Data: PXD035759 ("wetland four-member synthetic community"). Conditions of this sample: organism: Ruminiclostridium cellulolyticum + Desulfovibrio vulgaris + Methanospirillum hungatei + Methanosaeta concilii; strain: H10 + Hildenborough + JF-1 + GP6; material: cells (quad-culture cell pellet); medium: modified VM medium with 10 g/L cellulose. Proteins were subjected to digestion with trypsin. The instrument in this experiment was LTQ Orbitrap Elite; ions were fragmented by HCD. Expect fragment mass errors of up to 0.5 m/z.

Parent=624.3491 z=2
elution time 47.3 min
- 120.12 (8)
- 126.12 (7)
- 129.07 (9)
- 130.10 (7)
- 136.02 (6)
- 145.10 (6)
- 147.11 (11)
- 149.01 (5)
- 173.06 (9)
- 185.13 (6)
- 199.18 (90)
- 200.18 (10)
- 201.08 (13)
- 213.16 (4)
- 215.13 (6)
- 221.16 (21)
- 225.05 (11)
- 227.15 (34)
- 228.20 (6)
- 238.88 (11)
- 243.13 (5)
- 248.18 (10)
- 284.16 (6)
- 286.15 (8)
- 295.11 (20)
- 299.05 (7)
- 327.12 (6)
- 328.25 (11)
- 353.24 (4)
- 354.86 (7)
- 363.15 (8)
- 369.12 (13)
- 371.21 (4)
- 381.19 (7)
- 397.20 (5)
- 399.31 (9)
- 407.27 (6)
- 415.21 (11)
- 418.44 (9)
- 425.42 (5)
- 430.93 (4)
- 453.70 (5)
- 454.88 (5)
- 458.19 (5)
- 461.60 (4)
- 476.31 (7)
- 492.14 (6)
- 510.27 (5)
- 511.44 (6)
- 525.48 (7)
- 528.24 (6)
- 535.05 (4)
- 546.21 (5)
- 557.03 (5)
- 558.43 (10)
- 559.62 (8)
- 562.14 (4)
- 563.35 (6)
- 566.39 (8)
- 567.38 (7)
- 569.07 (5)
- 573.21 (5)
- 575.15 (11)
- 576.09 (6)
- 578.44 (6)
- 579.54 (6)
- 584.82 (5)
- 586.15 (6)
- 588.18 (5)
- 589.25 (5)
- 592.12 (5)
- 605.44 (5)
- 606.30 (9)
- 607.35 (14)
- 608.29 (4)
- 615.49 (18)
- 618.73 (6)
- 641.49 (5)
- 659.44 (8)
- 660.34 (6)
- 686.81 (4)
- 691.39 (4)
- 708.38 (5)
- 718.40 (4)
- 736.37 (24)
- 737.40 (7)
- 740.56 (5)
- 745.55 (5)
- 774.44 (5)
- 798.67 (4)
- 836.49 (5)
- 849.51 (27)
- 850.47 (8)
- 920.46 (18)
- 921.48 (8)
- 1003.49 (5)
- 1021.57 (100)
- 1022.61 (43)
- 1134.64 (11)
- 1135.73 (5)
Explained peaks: y1 at 147.11, y2 at 248.18, y3 at 363.15, y4 at 476.31, y5 at 607.35, y6 at 736.37, y7 at 849.51, y8 at 920.46, y9 at 1021.57, y10 at 1134.64, b2 at 227.15, b3 at 328.25, b4 at 399.31, b6 at 641.49, y1-H2O at 129.07, y6-H2O at 718.40, y9-H2O at 1003.49, b4-H2O at 381.19, a2 at 199.18, a4 at 371.21, prec-H2O++ at 615.49, y5 isotope at 608.29, y6 isotope at 737.40, y7 isotope at 850.47, y8 isotope at 921.48, y9 isotope at 1022.61, y10 isotope at 1135.73
Potential peptides:
1. IITALEMLDTK (prob. 99%)
Chemical formula: C55H98N12O18S; Share of listed intensity explained: 50%; Backbone bonds with an ion: 10 of 10; Taxon: Ruminiclostridium cellulolyticum; Residues whose order the peaks leave open: none